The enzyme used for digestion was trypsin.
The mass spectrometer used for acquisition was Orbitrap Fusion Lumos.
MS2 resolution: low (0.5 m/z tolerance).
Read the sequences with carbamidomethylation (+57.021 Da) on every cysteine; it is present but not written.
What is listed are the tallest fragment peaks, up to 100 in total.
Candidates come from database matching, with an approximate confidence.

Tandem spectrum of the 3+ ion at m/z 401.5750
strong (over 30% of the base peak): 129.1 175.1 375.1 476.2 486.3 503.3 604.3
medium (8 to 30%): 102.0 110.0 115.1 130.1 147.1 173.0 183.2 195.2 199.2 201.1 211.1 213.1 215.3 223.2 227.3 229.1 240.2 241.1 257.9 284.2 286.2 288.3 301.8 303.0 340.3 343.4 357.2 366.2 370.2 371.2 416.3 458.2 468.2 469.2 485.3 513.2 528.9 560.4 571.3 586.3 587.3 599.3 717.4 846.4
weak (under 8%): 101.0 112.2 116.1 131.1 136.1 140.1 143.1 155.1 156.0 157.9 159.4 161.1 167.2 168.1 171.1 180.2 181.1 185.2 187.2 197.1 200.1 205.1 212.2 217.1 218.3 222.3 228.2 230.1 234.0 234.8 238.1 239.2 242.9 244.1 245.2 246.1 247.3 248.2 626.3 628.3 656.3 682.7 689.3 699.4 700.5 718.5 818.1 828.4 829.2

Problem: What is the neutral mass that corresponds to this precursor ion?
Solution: 1201.703 Da [(m/z − 1.00728) × 3].

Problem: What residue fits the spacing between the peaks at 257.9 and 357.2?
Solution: The gap is 99.3, which matches valine (V), residue mass 99.1.

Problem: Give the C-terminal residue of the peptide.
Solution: That is lysine (K).

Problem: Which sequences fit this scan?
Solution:
* KEVEITSLRK (confidence 99%)

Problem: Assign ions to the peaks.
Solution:
- 101.0: a1
- 129.1: y1-18
- 147.1: y1
- 240.2: b2-18 or y6^3
- 241.1: b2-17
- 257.9: b2
- 286.2: y2-17
- 357.2: b3
- 416.3: y3
- 468.2: b4-18
- 469.2: b4-17
- 485.3: y4-18
- 486.3: b4
- 503.3: y4
- 528.9: b9^2 or y9-18^2
- 599.3: b5
- 604.3: y5
- 717.4: y6
- 718.5: y6 iso1
- 846.4: y7

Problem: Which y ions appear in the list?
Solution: y1, y3, y4, y5, y6 and y7.

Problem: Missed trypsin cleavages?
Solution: It contains 2, located after K1 and R9.

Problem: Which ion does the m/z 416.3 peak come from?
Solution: m/z 416.3 is labelled y3, which refers to the last 3 residues (LRK), charge 1+.